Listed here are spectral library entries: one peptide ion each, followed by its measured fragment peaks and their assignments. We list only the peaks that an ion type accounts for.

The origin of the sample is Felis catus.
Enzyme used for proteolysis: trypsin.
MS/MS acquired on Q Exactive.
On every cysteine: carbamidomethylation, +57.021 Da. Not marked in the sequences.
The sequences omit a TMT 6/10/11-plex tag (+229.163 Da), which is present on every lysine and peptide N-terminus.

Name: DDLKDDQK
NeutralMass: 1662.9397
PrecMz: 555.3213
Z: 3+
mz_array: [230.170, 345.194, 376.275, 460.223, 465.787, 487.305, 504.333, 523.299, 549.314, 549.652, 580.812, 602.868, 619.360, 660.380, 701.407, 734.388]
intensity_array: [100, 10, 36, 26, 4, 7, 30, 16, 4, 7, 22, 15, 11, 5, 4, 6]
annotation: ["tag ion", "b1", "y1", "b2", "b4^2+", "y2-NH3", "y2", "b5^2+", "precursor-H2O^3+", "precursor-H2O^3+ isotope", "b6^2+", "y6^2+", "y3", "y7^2+", "internal DLKD", "y4"]
Confidence in the match: almost certain

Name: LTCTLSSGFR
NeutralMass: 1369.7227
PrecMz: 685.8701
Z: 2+
mz_array: [112.087, 120.081, 133.043, 158.093, 175.119, 230.170, 262.086, 305.160, 315.259, 343.254, 362.180, 444.306, 449.216, 466.241, 506.233, 553.276, 576.337, 604.332, 666.359, 676.865, 705.377, 767.403, 790.469, 818.464, 887.486, 905.505, 927.438, 1028.485, 1049.552]
intensity_array: [8, 33, 4, 17, 49, 100, 5, 9, 19, 25, 6, 9, 5, 5, 7, 4, 4, 8, 6, 16, 17, 5, 4, 10, 3, 9, 9, 26, 7]
annotation: ["imm. R-NH3", "imm. F", "imm. C(cam)", "y1-NH3", "y1", "tag ion", "internal TC", "y2-NH3", "a1", "b1", "y3-NH3", "b2", "y4-NH3", "y4", "y9-NH3^2+", "y5", "a3", "b3", "y6", "precursor-H2O^2+", "b4", "y7", "a5", "b5", "b6-H2O", "b6", "y8", "y9", "b8"]
Confidence in the match: almost certain

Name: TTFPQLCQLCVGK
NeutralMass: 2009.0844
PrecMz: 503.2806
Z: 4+
mz_array: [101.071, 120.081, 133.043, 226.118, 230.170, 274.122, 289.096, 331.218, 339.202, 376.276, 402.182, 404.270, 414.255, 432.263, 433.298, 499.234, 532.366, 551.339, 561.324, 579.334, 627.290, 692.397, 776.449, 804.446, 889.538, 917.529]
intensity_array: [12, 55, 50, 28, 32, 8, 18, 12, 8, 30, 11, 5, 9, 39, 100, 5, 46, 18, 6, 75, 5, 20, 6, 35, 4, 17]
annotation: ["imm. Q", "imm. F", "imm. C(cam)", "internal PQ", "tag ion", "internal LC", "internal CQ", "b1", "internal PQL", "y1", "internal QLC", "a2", "b2-H2O", "b2", "y2", "internal PQLC", "y3", "a3", "b3-H2O", "b3", "internal PQLCQ", "y4", "a5", "b5", "a6", "b6"]
Confidence in the match: almost certain

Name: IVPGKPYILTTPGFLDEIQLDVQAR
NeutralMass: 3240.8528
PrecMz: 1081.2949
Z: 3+
mz_array: [101.071, 120.081, 136.076, 175.119, 230.170, 315.259, 343.255, 442.327, 473.282, 477.328, 512.343, 607.379, 663.934, 720.469, 770.993, 821.521, 942.543, 1071.564]
intensity_array: [8, 23, 20, 29, 100, 8, 35, 33, 29, 10, 7, 27, 10, 24, 11, 10, 7, 11]
annotation: ["imm. Q", "imm. F", "imm. Y", "y1", "tag ion", "a1", "b1", "b2", "y4", "b5^2+", "internal PGK", "b7^2+", "b8^2+", "b9^2+", "b10^2+", "b11^2+", "y8", "y9"]
Confidence in the match: almost certain